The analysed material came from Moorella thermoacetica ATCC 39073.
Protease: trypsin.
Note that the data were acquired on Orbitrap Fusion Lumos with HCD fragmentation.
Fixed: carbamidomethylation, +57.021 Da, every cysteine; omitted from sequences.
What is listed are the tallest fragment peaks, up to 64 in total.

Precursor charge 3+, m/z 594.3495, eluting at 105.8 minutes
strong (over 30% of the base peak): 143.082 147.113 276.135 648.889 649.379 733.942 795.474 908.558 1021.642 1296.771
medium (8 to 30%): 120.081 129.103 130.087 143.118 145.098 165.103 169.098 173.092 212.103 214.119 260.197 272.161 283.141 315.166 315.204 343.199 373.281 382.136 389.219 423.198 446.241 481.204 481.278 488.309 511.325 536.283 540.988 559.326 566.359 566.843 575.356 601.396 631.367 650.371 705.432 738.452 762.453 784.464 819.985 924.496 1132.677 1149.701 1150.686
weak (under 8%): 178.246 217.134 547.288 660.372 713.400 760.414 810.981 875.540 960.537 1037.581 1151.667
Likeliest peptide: AAATGIFQIIGHLDLIK (likely, 65%); else AAATGLFQIIGHLDLIK (long shot, 35%)
I/L variants: identical fragment masses.
Ion assignments for the first candidate:
mz,ion
908.558,y8
795.474,y7
143.082,b2
1021.642,y9
648.889,y11++
276.135,internal FQ
733.942,y13++
1296.771,y11
147.113,y1
120.081,immonium F
214.119,b3
784.464,y14++
1149.701,y10
738.452,y6
389.219,internal IFQ
819.985,y15++
1132.677,y10-NH3
488.309,y4
173.092,internal AT
130.087,y1-NH3
601.396,y5
566.843,y10-NH3++
272.161,internal TGI
373.281,y3
260.197,y2
145.098,internal AT-CO
129.103,y1-H2O
343.199,internal ATGI
575.356,y10++
705.432,y12++
446.241,internal GIFQ
315.166,b4
423.198,internal GHLD
511.325,y9++
810.981,y15-H2O++